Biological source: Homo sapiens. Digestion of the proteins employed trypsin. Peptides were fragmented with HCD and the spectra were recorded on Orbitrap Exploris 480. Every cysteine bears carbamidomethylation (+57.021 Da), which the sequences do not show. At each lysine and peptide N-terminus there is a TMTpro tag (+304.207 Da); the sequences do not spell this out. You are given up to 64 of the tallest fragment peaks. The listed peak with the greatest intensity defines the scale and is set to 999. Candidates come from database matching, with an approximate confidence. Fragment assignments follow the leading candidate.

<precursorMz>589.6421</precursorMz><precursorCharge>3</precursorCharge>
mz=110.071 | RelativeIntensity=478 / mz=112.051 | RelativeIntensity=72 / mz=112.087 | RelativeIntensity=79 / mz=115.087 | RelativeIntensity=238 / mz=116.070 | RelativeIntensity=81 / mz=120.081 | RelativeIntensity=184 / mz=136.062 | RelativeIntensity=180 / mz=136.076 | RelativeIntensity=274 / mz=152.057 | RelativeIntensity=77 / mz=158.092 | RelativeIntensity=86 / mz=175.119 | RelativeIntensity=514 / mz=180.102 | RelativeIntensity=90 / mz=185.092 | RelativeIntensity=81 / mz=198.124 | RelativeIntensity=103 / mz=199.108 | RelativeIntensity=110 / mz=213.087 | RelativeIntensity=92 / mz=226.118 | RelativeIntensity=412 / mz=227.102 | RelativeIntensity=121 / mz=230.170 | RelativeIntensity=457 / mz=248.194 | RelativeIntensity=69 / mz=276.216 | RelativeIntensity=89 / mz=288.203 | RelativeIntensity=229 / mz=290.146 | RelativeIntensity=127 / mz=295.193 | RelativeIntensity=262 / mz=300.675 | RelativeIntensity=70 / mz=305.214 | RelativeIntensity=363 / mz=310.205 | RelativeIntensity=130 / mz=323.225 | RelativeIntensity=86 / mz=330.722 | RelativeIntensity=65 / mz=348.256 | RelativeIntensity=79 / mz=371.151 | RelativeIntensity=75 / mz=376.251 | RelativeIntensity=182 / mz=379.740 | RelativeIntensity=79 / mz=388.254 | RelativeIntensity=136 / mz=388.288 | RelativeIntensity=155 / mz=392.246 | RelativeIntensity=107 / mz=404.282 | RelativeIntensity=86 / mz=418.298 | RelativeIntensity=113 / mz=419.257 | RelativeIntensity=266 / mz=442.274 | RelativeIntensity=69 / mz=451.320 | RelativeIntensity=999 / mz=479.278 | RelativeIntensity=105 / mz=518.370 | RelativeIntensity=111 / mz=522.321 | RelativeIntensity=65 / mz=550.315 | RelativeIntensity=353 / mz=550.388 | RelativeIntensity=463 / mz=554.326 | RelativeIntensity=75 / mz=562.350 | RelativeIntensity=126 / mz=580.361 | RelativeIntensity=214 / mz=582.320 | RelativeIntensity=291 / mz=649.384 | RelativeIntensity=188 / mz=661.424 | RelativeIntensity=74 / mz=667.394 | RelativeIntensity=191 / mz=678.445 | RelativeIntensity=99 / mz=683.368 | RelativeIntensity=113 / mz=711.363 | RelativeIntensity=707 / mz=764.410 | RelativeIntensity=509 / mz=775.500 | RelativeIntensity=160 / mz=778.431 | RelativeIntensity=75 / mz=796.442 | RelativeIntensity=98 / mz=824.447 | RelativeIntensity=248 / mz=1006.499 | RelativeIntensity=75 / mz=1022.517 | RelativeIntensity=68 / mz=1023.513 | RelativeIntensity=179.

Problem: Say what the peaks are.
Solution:
136.08  imm. Y
305.21  cleaved tag
419.26  b1
451.32  y1
554.33  a2
562.35  y2-H2O
580.36  y2
582.32  b2
649.38  y3-H2O
667.39  y3
683.37  a3
711.36  b3
778.43  y4-H2O
796.44  y4
824.45  b4

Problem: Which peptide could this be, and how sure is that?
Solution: NYELM[+15.9949]ESEK 99%
Likely co-fragmented peptide: SSAVDPEPQVK (3+, m/z 589.00): b2 479.28, b3 550.32, y2 550.39, y3 678.45, b5 764.41, y4 775.50